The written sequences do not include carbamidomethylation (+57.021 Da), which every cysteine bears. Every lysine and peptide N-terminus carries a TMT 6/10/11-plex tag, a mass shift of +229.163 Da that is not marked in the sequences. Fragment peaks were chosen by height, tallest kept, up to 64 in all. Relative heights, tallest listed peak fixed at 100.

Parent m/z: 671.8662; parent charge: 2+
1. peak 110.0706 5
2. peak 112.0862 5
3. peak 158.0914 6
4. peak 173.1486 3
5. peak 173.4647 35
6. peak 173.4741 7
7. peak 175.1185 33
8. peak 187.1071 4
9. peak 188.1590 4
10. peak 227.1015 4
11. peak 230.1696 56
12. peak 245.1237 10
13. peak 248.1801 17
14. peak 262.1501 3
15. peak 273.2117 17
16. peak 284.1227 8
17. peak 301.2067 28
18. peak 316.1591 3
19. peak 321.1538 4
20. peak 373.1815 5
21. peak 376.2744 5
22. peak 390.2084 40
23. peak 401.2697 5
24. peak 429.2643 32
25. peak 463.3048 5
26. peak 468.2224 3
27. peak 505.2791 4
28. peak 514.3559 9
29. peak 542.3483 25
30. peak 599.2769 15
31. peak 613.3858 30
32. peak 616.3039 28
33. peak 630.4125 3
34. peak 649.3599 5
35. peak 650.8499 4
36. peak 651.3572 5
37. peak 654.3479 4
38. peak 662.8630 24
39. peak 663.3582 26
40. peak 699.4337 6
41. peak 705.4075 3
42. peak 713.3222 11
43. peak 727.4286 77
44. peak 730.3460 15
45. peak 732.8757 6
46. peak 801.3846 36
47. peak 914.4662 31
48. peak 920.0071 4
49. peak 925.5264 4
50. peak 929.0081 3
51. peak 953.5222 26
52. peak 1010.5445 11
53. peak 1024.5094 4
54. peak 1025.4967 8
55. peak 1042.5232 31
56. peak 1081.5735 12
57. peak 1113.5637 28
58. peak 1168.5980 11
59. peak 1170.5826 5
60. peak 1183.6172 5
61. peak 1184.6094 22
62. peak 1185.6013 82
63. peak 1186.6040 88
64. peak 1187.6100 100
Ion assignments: y1 +R = 175.12, y2 +S = 262.15, y4 +GA = 390.21, y6 +PE = 616.30, y7 +N = 730.35, y8 +A = 801.38, y9 +L = 914.47, y10 +Q = 1042.52, b1 +A = 301.21, b2 +Q = 429.26, b3 +L = 542.35, b4 +A = 613.39, b5 +N = 727.43, b7 +PE = 953.52, b8 +G = 1010.54, b9 +A = 1081.57, y1-NH3 = 158.09, y2-NH3 = 245.12, y3-NH3 = 316.16, y4-NH3 = 373.18, y6-NH3 = 599.28, y7-NH3 = 713.32, y10-H2O = 1024.51, y10-NH3 = 1025.50, a1 = 273.21, a2 = 401.27, a3 = 514.36, a5 = 699.43, a7 = 925.53, p-H2O++ = 662.86, p-NH3++ = 663.36, int PE = 227.10, int PEG = 284.12, imm. R-NH3 = 112.09, intact tag = 230.17
Call: AQLANPEGASR
Confidence in the match: 99%
Other candidates: n/a
Chemical formula: C53[13C]4H96N17[15N]O19
Calculated mass: 1341.7204 Da
Precursor error: -1.9 ppm
Bonds covered: 9 of 10
Protein's organism: Chaetomium thermophilum

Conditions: Species sampled: Thermochaetoides thermophila. Sample conditions: strain: CGMCC 3.17990; material: mycelium; medium: CCM medium; time: 3 days growth; temperature: 30, 50 and 55 °C mixed in one TMT set; fraction: 16. Peptides were produced with trypsin as the protease. Which instrument and fragmentation? Q Exactive Plus and HCD.